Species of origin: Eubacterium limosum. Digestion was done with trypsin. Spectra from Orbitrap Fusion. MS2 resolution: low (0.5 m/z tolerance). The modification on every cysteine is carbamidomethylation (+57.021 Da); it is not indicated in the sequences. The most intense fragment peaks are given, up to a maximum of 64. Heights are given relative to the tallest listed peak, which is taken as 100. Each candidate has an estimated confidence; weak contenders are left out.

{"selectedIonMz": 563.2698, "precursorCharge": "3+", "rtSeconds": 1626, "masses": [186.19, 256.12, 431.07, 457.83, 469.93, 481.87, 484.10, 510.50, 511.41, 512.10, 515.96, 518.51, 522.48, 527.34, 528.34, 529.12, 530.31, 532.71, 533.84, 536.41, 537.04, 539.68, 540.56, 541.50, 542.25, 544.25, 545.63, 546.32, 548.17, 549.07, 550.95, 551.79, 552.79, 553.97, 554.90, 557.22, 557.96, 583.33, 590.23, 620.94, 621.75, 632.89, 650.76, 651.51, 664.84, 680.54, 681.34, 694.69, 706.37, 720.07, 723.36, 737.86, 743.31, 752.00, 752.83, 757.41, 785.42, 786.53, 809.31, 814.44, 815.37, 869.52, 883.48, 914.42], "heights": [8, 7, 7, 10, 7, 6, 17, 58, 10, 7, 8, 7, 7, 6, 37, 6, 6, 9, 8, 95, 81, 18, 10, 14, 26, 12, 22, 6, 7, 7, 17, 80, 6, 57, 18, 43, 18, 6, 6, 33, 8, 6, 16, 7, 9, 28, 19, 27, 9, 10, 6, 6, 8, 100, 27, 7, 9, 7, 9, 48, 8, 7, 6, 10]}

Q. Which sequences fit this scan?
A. ANDM(ox)LGGVEDSVSHLK
Reliability: 0.99
Lower-ranked matches: -

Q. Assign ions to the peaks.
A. y4 at 484.10 | y5 at 583.33 | y7 at 785.42 | y8 at 914.42 | y8 2+ at 457.83 | y12 2+ at 620.94 | y13 2+ at 694.69 | y14 2+ at 752.00 | y15 2+ at 809.31 | y15 3+ at 539.68 | b2 at 186.19 | b4-NH3 at 431.07 | b5-NH3 or b11-H2O 2+ at 544.25 | parent-H2O 3+ at 557.22

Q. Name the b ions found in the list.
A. b2.

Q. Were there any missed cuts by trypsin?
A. There are none.